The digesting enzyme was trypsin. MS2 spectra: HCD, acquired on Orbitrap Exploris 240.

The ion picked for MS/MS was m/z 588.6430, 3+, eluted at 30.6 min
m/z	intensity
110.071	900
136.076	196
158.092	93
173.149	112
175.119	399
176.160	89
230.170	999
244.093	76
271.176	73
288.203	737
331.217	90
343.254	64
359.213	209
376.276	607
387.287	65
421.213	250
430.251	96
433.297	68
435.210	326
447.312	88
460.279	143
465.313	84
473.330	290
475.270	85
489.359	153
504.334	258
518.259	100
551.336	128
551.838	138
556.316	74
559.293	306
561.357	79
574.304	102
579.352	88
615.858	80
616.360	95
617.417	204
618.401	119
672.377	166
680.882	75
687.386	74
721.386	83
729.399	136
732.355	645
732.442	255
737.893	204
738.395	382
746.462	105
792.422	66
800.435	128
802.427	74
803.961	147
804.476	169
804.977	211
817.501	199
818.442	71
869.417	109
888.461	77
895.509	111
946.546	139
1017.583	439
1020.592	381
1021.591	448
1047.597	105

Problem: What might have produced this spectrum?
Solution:
1) (tmt)-QC(cam)VDHYNEIK(tmt) (confident)

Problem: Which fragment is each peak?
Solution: 110.071 (imm(H)) | 136.076 (imm(Y)) | 230.170 (cleaved tag) | 376.276 (y1) | 435.210 (b5^2) | 489.359 (y2) | 518.259 (b2) | 574.304 (y7^2) | 618.401 (y3) | 732.355 (b4) | 732.442 (y4) | 869.417 (b5) | 895.509 (y5)